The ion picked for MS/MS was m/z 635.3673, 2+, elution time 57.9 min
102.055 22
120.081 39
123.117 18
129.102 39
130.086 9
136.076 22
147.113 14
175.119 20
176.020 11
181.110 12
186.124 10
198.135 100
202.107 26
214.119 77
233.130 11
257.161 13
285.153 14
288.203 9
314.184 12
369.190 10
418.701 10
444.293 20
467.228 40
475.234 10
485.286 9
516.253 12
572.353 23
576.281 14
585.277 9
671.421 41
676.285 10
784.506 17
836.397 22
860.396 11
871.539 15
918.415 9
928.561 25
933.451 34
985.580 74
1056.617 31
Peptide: GGVAGGSIVQGVLR, 0.99
Molecular formula: C54H96N18O17
Precursor mass error: -0.0 ppm
Share of listed intensity explained: 42%
Backbone bonds with an ion: 10 of 13
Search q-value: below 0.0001
From protein: protein-synthesizing GTPase (EIF2S3, D8LMY1)
Position in protein: 252-265
Organism: Ectocarpus siliculosus
Neutral mass: 1268.720 Da
Peak annotations: 175.119 (y1) | 288.203 (y2) | 444.293 (y4) | 572.353 (y5) | 671.421 (y6) | 784.506 (y7) | 871.539 (y8) | 928.561 (y9) | 985.580 (y10) | 1056.617 (y11) | 214.119 (b3) | 285.153 (b4) | 186.124 (a3) | 257.161 (a4)

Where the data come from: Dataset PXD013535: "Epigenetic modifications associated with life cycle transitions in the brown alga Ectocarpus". The sample derives from Ectocarpus siliculosus. The sample: strain: Ec32; material: histones from isolated nuclei; extract: acid-extracted histones, SDS-PAGE gel band, protease digest. The proteins underwent trypsin digestion. These are HCD spectra acquired on Q Exactive HF-X.